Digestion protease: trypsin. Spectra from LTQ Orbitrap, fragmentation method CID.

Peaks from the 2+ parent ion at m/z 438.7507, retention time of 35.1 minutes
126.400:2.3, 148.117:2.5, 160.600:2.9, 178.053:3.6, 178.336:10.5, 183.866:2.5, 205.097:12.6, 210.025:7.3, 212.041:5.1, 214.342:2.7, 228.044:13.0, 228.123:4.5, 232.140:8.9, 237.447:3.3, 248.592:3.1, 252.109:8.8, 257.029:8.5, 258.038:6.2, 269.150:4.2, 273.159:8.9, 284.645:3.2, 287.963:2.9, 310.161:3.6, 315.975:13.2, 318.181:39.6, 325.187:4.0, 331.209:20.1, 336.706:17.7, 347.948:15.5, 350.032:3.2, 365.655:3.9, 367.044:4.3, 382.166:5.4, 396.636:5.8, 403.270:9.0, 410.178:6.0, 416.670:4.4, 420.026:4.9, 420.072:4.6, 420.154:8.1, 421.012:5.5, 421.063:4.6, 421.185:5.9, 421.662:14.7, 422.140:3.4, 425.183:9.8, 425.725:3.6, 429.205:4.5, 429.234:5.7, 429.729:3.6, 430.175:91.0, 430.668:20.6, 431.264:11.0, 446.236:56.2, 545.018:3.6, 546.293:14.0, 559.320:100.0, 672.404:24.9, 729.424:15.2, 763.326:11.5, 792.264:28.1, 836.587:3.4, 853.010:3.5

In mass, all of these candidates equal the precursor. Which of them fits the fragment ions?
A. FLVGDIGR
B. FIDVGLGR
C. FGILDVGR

The peptide is FGILDVGR (C). The b and y ions that match come to 2 for A, 2 for B and 11 for C.

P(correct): 0.99
Ion assignments: {"b2": 205.10, "y2": 232.14, "b3": 318.18, "y3": 331.21, "y6++": 336.71, "a4": 403.27, "y4-NH3": 429.21, "b4": 431.26, "y4": 446.24, "b5": 546.29, "y5": 559.32, "y6": 672.40, "y7": 729.42}